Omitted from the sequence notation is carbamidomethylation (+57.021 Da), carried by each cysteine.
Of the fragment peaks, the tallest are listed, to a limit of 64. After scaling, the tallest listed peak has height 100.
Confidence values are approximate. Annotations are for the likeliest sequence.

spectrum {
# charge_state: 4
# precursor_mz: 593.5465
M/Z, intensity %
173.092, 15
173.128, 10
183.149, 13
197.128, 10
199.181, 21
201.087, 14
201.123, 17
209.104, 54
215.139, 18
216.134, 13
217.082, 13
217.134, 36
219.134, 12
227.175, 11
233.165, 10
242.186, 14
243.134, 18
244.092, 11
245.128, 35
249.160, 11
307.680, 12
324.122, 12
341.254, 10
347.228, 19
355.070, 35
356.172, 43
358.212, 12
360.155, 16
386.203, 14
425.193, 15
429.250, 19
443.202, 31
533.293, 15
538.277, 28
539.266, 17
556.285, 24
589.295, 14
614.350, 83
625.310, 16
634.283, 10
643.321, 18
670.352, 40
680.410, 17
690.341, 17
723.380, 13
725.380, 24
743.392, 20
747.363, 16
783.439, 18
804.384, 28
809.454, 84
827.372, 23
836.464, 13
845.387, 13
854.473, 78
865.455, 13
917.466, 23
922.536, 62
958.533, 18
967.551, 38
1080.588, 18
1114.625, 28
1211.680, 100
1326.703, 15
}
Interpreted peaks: y3+ +SKL = 347.228 | y5+ +AD = 533.293 | y6+ +H = 670.352 | y7+ +I = 783.439 | y8+ +A = 854.473 | y9+ +I = 967.551 | y10+ +F = 1114.625 | y11+ +P = 1211.680 | y12+ +D = 1326.703 | b2+ +AH = 209.104 | b3+ +F = 356.172 | b4+ +S = 443.202 | b5+ +I = 556.285 | b6+ +S = 643.321 | b8+ +N[Deamidated]S = 845.387 | b21+++ = 747.363 | y2-H2O+ = 242.186 | y8-H2O+ = 836.464 | b4-H2O+ = 425.193 | b5-H2O+ = 538.277 | b6-H2O+ = 625.310 | b8-H2O+ = 827.372 | internal-AE-CO = 173.092 | internal-SI-CO = 173.128 | internal-AE = 201.087 | internal-SI = 201.123 | internal-SK = 216.134 | internal-PF-CO = 217.134 | internal-PF = 245.128 | internal-PFI = 358.212 | internal-DPF = 360.155 | internal-PFIA = 429.250
Call: AHFSISN[Deamidated]SAEDPFIAIHADSKL (confidence 0.80); AHFSISNSAEDPFIAIHADSKL as its M+1 isotope (confidence 0.15)
Either deamidation, or the instrument picked a heavier isotope.
Neutral mass: 2370.157 Da

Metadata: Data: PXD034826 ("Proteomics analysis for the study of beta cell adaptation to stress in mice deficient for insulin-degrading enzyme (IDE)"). Organism(s): Mus musculus. Experimental condition: strain: NOD; material: pancreatic islets. The protein sample was treated with trypsin for digestion. The instrument in this experiment was timsTOF. Multiply charged fragments may be listed at their singly charged m/z, since the data were charge-deconvoluted.